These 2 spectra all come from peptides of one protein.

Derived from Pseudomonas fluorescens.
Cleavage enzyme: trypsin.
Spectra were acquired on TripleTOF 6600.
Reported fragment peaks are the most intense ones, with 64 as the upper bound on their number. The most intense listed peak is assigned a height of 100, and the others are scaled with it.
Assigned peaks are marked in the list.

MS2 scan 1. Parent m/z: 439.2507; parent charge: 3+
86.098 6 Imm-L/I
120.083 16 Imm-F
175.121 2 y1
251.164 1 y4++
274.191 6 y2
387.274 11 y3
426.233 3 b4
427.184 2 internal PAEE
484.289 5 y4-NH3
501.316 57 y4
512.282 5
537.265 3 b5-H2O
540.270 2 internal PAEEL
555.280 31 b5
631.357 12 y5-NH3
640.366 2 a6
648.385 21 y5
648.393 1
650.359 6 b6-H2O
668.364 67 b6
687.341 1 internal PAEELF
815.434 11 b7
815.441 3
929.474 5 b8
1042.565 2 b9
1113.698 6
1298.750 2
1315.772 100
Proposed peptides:
#1 KPAEELFNLVR	0.99

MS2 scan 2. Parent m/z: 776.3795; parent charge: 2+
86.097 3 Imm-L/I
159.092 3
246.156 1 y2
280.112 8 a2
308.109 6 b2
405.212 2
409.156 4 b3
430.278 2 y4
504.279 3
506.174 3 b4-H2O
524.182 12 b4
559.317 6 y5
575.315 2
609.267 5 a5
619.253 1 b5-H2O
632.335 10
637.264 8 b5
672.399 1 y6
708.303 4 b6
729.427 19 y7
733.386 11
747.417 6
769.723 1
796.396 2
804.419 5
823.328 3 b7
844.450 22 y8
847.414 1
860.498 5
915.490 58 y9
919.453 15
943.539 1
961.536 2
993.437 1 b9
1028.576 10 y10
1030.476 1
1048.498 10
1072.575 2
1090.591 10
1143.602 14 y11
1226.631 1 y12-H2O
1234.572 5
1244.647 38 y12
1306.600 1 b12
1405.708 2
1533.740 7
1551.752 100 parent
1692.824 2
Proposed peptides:
#1 C(+57.02)FTDIADGIEALAR	0.99
Probably co-isolated: SGHPVVGLITEWEDATGAVETR, charge 3, m/z 775.39; its peaks: 405.212 y3; 504.279 y4; 575.315 y5; 632.335 y6; 733.386 y7; 747.417 b8; 804.419 y8; 860.498 b9; 919.453 y9; 1048.498 y10; 1090.591 b11; 1234.572 y11; 1405.708 b13; 1692.824 b16

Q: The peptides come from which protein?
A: Bifunctional polymyxin resistance protein ArnA (arnA, C3KAD2).

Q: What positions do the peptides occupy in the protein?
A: KPAEELFNLVR (214-224), CFTDIADGIEALAR (538-551).

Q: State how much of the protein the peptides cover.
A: 25 of 663 residues (4%).